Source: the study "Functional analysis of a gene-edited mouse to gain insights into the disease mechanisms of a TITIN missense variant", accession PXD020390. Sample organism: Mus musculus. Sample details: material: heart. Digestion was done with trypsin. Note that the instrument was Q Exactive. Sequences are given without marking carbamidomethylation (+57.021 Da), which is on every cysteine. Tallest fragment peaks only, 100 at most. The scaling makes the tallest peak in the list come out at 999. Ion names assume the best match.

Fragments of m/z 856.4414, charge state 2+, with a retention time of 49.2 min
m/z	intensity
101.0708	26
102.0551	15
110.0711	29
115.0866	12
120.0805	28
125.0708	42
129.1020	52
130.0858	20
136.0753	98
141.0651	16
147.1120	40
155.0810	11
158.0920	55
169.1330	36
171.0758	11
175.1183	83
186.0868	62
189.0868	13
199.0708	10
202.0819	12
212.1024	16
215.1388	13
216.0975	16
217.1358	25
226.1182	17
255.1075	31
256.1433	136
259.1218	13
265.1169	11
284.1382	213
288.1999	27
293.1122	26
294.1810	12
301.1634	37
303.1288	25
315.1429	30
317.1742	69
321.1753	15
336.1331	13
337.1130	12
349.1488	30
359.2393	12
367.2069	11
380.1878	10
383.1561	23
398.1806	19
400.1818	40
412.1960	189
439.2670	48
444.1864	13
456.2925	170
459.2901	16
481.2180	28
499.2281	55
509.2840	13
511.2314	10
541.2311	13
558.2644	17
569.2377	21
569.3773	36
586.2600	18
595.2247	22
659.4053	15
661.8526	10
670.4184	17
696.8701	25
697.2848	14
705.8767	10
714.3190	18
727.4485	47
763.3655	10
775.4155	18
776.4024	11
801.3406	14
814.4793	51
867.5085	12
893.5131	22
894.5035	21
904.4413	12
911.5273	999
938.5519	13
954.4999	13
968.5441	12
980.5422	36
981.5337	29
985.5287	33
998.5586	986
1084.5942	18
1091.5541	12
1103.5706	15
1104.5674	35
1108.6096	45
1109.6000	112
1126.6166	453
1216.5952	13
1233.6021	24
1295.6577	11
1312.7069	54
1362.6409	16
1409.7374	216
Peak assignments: 175.1183 is y(1)+, 288.1999 is y(2)+, 359.2393 is y(3)+, 456.2925 is y(4)+, 569.3773 is y(5)+, 670.4184 is y(6)+, 727.4485 is y(7)+, 814.4793 is y(8)+, 911.5273 is y(9)+, 998.5586 is y(10)+, 1126.6166 is y(11)+, 1312.7069 is y(12)+, 1409.7374 is y(13)+, 189.0868 is b(2)+, 303.1288 is b(3)+, 400.1818 is b(4)+, 586.2600 is b(5)+, 714.3190 is b(6)+, 801.3406 is b(7)+, 158.0920 is y(1)-NH3+, 439.2670 is y(4)-NH3+, 893.5131 is y(9)-H2O+, 894.5035 is y(9)-NH3+, 980.5422 is y(10)-H2O+, 981.5337 is y(10)-NH3+, 1108.6096 is y(11)-H2O+, 1109.6000 is y(11)-NH3+, 1295.6577 is y(12)-NH3+, 696.8701 is y(13)-NH3++, 171.0758 is b(2)-H2O+, 383.1561 is b(4)-NH3+, 569.2377 is b(5)-NH3+, 697.2848 is b(6)-NH3+, 558.2644 is a(5)+, 202.0819 is internal-SN, 212.1024 is internal-NP, 215.1388 is internal-TL, 216.0975 is internal-QS, 256.1433 is internal-PW-CO, 284.1382 is internal-PW, 315.1429 is internal-WQ, 398.1806 is internal-NPW, 412.1960 is internal-PWQ, 499.2281 is internal-PWQS, 101.0708 is immonium Q
Candidates: {"TSNPWQSPSGTLPALR": "99%"}
PTMs: none
Elemental formula: C75H118N22O24
Theoretical neutral mass: 1710.8689 Da
Mass error: -0.4 ppm
Explained intensity: 79%
Bonds covered: 14 of 15
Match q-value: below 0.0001
Protein match: Metaxin-1 (Mtx1, P47802)
Measured neutral mass: 1710.868 Da